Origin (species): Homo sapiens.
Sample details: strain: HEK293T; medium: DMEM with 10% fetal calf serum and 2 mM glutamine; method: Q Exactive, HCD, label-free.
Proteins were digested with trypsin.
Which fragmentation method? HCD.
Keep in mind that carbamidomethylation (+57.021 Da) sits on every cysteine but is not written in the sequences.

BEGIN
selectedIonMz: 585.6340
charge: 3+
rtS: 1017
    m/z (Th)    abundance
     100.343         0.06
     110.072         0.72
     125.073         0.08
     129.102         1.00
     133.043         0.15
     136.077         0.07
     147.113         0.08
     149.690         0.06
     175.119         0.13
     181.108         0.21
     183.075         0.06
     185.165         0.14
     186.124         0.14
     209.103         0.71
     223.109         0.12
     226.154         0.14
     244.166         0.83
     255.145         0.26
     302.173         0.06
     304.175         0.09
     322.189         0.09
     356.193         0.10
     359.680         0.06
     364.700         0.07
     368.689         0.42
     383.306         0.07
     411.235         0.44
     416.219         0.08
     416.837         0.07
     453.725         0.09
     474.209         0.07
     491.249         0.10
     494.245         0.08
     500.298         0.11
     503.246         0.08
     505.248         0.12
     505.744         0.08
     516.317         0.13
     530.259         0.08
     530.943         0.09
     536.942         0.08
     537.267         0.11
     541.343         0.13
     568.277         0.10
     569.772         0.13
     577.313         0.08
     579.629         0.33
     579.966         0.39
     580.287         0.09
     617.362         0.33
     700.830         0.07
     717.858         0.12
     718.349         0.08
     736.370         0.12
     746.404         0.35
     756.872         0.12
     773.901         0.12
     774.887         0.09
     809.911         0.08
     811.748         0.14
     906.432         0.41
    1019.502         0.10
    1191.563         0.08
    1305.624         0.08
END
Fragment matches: 147.113 = y1; 244.166 = y2; 516.317 = y5; 617.362 = y6; 746.404 = y7; 906.432 = y8; 453.725 = y8(2+); 1019.502 = y9; 1191.563 = y11; 1305.624 = y12; 773.901 = y14(2+); 209.103 = b2; 322.189 = b3; 736.370 = b7; 368.689 = b7(2+); 505.248 = b9(2+); 569.772 = b10(2+); 129.102 = y1-H2O; 226.154 = y2-H2O; 364.700 = y7-H2O(2+); 304.175 = b3-H2O; 302.173 = b6-H2O(2+); 718.349 = b7-H2O; 359.680 = b7-H2O(2+); 416.219 = b8-H2O(2+); 181.108 = a2; 579.629 = precursor-H2O(3+); 579.966 = precursor-NH3(3+); 186.124 = int(GK); 110.072 = immonium H; 133.043 = immonium C(cam)
Assignment: HALKNGDICETSGKPK (confident)
PTMs: only the fixed ones
Monoisotopic mass: 1753.8781 Da
Mass error: +1.2 ppm
Explained intensity: 69%
Backbone bonds with an ion: 11 of 15
Source protein: Survival motor neuron protein (SMN1, Q16637)
Protein positions: 52-67
Protein's organism: Homo sapiens
Observed mass: 1753.880 Da